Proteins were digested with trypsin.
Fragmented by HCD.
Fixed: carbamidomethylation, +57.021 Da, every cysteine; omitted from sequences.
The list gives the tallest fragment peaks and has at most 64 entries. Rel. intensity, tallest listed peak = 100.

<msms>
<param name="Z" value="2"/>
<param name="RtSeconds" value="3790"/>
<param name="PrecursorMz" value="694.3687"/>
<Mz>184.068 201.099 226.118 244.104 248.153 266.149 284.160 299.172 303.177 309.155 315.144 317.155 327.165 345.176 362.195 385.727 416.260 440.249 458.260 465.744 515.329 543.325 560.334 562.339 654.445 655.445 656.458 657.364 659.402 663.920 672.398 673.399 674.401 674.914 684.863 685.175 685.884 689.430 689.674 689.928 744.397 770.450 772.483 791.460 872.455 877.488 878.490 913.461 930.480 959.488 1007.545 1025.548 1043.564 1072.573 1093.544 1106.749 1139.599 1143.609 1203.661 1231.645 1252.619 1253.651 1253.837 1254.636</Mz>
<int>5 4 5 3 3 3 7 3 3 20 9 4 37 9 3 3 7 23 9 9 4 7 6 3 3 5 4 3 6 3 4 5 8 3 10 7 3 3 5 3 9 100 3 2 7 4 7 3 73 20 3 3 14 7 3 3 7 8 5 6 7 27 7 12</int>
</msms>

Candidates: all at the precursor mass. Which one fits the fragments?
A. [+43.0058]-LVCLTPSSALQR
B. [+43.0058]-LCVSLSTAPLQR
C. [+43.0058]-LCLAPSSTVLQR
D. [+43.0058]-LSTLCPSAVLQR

Selected: D, [+43.0058]-LSTLCPSAVLQR.

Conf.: confident, 99%
Labelled peaks: {"226.118": "b2-H2O", "303.177": "y2", "327.165": "b3-H2O", "345.176": "b3", "385.727": "y7^2+", "416.260": "y3", "440.249": "b4-H2O", "458.260": "b4", "465.744": "y8^2+", "515.329": "y4", "673.399": "y6", "770.450": "y7", "913.461": "y8-NH3", "930.480": "y8", "1025.548": "y9-H2O", "1043.564": "y9", "1231.645": "y11"}